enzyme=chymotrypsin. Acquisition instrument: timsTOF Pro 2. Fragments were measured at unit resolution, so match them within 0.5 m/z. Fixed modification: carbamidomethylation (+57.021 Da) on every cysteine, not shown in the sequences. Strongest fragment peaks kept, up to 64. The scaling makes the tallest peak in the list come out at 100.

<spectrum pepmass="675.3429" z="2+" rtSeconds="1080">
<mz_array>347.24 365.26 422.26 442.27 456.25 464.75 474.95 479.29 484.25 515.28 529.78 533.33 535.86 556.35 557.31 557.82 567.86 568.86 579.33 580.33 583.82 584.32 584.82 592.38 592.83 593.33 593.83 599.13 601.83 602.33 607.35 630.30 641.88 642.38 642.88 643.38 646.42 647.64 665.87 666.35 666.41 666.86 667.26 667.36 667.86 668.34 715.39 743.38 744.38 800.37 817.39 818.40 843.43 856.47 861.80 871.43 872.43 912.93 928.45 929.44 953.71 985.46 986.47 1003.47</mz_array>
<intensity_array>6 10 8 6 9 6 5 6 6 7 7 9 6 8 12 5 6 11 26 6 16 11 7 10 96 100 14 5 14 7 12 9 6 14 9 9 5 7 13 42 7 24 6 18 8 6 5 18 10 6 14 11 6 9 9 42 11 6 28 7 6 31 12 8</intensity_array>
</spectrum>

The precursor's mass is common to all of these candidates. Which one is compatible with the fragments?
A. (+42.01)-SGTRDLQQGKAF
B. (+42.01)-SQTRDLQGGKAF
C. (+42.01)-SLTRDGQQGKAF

B, peptide (+42.01)-SQTRDLQGGKAF.

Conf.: 99%
Marked peaks: [(592.83, "b11++"), (871.43, "b7"), (666.35, "parent-H2O++"), (985.46, "b9"), (928.45, "b8"), (743.38, "b6"), (817.39, "y8-H2O"), (557.31, "b10++"), (986.47, "b9 isotope"), (607.35, "y6"), (872.43, "b7 isotope"), (365.26, "y3"), (744.38, "b6 isotope"), (630.30, "b5"), (422.26, "y4"), (515.28, "b4"), (602.33, "a5"), (929.44, "b8 isotope"), (479.29, "y5"), (347.24, "y3-H2O"), (843.43, "a7"), (715.39, "a6")]